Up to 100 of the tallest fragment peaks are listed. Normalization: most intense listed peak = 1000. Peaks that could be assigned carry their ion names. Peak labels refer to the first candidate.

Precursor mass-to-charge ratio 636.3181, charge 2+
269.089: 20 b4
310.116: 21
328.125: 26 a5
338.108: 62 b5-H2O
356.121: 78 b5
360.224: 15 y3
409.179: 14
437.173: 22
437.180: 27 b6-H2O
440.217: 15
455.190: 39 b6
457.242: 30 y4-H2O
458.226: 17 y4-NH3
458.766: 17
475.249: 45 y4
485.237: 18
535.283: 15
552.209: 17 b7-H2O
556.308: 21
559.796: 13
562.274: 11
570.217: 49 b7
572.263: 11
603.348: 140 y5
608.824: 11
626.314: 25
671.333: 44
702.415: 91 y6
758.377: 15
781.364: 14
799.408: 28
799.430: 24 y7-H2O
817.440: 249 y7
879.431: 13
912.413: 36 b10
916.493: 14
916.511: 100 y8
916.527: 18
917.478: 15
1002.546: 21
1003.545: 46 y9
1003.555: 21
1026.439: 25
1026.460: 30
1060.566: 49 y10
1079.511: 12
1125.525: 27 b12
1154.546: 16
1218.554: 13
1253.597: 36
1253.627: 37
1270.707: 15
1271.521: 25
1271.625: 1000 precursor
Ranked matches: {"GN(-nh3)GGSVDVKDNVK": "70%"}

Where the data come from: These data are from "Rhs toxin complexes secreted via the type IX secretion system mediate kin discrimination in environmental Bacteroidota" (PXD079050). The sample comes from Chryseobacterium nematophagum. Proteins were cut into peptides with trypsin. The mass spectrometer used for acquisition was timsTOF HT.